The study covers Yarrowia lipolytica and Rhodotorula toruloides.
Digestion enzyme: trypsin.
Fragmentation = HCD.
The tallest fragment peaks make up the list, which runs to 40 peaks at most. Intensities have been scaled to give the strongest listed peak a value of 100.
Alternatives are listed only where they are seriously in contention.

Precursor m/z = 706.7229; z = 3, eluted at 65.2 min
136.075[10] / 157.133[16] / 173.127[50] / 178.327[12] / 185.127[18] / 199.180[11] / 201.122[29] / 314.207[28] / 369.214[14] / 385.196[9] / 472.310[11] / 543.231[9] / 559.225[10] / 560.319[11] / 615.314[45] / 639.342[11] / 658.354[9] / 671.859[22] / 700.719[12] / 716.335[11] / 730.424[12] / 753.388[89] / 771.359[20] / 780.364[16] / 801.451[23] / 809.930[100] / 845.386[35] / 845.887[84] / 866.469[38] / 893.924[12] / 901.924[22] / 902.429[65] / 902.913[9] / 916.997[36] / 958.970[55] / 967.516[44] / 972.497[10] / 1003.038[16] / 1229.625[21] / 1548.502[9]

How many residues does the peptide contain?
20 amino acid residues.

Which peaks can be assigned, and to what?
  136.075 imm. Y
  157.133 a2
  185.127 b2
  369.214 b4-H2O
  560.319 y5
  615.314 y12^2
  671.859 y13^2
  700.719 parent-H2O^3
  730.424 y7
  753.388 y14^2
  801.451 y8
  809.930 y15^2
  866.469 y16^2
  916.997 y17^2
  967.516 y18^2
  1003.038 y19^2
  1229.625 y12

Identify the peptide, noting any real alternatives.
LATTLIYLGENQAAVDAARK
Probability correct: 99%

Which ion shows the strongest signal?
Assignment for m/z 809.930: y15^2, i.e. the last 15 residues (IYLGENQAAVDAARK), charge 2+.